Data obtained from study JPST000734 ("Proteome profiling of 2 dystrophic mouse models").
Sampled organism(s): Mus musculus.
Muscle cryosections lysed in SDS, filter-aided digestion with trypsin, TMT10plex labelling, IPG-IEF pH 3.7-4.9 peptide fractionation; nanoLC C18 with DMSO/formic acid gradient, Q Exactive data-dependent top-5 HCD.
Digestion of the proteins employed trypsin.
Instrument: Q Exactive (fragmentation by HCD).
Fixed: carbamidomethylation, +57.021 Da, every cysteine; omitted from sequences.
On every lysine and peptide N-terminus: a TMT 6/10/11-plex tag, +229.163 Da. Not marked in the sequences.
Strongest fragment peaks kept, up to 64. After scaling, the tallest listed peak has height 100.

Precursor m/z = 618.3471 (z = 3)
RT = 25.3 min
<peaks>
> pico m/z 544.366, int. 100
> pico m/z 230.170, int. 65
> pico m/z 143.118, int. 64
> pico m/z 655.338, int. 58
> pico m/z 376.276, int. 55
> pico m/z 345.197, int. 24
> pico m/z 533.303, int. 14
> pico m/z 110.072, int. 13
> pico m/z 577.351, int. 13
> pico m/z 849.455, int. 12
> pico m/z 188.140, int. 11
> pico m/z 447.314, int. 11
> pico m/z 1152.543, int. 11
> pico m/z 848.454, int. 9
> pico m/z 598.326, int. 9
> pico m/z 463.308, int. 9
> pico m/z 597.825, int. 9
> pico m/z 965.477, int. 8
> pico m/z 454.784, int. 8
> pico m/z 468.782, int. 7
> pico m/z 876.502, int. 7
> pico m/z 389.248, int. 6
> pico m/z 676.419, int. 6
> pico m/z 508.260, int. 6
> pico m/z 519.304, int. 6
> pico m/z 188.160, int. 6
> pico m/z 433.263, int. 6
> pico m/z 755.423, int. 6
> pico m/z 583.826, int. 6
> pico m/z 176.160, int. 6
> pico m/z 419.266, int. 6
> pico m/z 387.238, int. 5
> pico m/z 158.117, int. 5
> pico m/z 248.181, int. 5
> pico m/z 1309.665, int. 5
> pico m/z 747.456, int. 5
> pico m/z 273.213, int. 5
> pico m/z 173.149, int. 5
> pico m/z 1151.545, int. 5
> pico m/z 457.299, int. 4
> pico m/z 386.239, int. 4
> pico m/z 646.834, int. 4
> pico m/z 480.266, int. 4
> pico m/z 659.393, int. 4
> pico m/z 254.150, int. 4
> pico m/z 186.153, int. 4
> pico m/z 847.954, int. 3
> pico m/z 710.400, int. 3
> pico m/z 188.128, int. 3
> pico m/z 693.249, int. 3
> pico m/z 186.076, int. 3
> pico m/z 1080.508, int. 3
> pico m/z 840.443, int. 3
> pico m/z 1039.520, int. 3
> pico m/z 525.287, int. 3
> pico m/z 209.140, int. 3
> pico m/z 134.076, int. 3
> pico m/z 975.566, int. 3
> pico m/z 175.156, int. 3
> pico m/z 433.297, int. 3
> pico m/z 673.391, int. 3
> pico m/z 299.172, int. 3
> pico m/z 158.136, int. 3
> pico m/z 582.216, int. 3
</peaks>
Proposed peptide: DYKAEEDPAK
Posterior probability: 0.99
Modified residues: only the fixed ones; Elemental formula: C74[13C]12H136N15[15N]3O26; Explained intensity: 54%; Backbone bonds with an ion: 9 of 9; Observed mass: 1852.019 Da; Order not shown by the fragments: none
Assigned peaks:
- 230.17: cleaved tag
- 345.20: b1
- 376.28: y1
- 433.26: b3++
- 447.31: y2
- 468.78: b4++
- 480.27: a2
- 508.26: b2
- 533.30: b5++
- 544.37: y3
- 597.83: b6++
- 598.33: b6++ M+1
- 655.34: b7++
- 659.39: y4
- 673.39: y8++
- 1309.67: b7